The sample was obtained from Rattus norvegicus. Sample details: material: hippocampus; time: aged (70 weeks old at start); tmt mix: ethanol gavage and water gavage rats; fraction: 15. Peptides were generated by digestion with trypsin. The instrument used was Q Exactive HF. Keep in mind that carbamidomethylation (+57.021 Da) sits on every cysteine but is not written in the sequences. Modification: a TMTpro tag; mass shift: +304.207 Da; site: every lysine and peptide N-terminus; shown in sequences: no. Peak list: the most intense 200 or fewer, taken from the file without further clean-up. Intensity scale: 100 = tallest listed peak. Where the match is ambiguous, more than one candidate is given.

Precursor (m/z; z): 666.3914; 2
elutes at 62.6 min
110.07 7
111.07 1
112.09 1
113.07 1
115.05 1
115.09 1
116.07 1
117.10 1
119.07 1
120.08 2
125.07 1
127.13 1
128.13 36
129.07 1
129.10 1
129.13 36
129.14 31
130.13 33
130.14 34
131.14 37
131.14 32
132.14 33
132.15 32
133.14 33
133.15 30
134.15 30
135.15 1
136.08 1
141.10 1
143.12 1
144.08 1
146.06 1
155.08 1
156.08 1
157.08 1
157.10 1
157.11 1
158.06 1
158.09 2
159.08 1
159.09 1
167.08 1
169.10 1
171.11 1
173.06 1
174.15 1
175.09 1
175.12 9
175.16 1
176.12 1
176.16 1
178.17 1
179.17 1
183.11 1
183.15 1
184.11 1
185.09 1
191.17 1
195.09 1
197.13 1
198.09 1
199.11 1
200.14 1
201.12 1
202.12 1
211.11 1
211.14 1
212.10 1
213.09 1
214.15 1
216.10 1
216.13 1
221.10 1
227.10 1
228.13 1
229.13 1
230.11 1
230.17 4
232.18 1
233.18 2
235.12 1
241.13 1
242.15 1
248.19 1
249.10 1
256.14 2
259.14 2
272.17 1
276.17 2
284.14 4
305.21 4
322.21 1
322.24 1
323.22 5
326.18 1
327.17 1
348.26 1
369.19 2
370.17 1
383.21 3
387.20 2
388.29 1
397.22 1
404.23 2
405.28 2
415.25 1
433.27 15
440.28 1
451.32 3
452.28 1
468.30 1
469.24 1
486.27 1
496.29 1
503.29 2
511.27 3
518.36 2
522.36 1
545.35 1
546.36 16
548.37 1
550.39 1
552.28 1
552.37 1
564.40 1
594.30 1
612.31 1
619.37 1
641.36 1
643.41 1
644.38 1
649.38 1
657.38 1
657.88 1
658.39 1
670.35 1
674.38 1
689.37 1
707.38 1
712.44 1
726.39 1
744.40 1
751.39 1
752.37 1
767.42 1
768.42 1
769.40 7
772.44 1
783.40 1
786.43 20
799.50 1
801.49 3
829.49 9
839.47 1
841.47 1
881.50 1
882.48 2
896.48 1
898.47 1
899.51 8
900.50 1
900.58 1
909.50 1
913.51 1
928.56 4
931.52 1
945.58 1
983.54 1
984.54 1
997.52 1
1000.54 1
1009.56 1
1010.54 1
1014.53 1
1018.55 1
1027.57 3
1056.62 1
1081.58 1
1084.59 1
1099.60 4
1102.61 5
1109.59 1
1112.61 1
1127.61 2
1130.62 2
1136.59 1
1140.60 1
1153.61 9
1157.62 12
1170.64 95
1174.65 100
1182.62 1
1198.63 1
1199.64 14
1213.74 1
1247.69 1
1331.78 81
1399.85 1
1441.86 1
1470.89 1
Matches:
- QLPWVQTR | near certain, 99%
Modified residues: only the fixed ones; Calculated monoisotopic mass: 1330.7682 Da; Matched intensity: 64%; Protein: Rho GTPase-activating protein 39 (Arhgap39, A6HSD4); Location: 933-940; Taxon: Rattus norvegicus; Order not fixed by the main ion series: none
Fragment ions: imm R-NH3 112.09 | reporter ion 127.13 | reporter ion 128.13 | reporter ion 129.13 | reporter ion 129.14 | reporter ion 130.13 | reporter ion 130.14 | reporter ion 131.14 | reporter ion 131.14 | reporter ion 132.14 | reporter ion 132.15 | reporter ion 133.14 | reporter ion 133.15 | reporter ion 134.15 | reporter ion 135.15 | y1-H2O 157.11 | y1-NH3 158.09 | imm W 159.09 | y1 175.12 | y1 isotope 176.12 | y2-NH3 259.14 | y2 276.17 | whole tag 305.21 | int(PWV) 383.21 | y3-NH3 387.20 | int(LPW) 397.22 | y3 404.23 | a1 405.28 | b1 433.27 | y4-NH3 486.27 | int(LPWV) 496.29 | y4 503.29 | int(PWVQ) 511.27 | a2 518.36 | b2 546.36 | int(PWVQT) 612.31 | b3 643.41 | precursor-H2O^2+ 657.38 | precursor-NH3^2+ 657.88 | y5 689.37 | y6-H2O 768.42 | y6-NH3 769.40 | y6 786.43 | a4 801.49 | b4 829.49 | y7-H2O 881.50 | y7-NH3 882.48 | y7 899.51 | b5 928.56 | b6 1056.62 | precursor 1331.78